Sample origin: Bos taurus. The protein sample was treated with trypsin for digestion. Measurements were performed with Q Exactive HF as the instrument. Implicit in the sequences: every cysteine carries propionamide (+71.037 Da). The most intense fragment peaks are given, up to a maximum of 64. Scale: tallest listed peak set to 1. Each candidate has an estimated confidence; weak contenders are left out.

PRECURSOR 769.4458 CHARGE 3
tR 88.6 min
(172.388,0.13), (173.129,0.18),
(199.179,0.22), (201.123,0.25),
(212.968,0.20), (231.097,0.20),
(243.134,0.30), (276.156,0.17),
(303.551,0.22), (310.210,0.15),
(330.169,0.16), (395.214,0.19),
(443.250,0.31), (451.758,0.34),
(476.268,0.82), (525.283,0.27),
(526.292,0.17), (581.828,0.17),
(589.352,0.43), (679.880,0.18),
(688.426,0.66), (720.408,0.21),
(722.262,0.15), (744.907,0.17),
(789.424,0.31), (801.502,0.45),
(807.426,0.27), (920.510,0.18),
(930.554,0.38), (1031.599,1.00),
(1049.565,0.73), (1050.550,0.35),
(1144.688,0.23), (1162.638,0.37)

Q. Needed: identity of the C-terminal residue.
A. Lysine, i.e. K.

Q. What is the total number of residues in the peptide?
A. Length: 21 residues.

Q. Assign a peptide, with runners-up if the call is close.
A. NPPINALSLELLTELVISLEK, probability 0.98

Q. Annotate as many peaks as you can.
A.
173.129 int LS-CO
201.123 int LS
231.097 int TE
243.134 int LE
276.156 y2
443.250 int LSLE
476.268 y4
589.352 y5
688.426 y6
720.408 b7
789.424 b8-H2O
801.502 y7
807.426 b8
920.510 b9
930.554 y8
1031.599 y9
1049.565 b10
1144.688 y10
1162.638 b11

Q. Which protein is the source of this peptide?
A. Enoyl-CoA delta isomerase 1, mitochondrial (ECI1, F1MTT7), residues 65 to 85.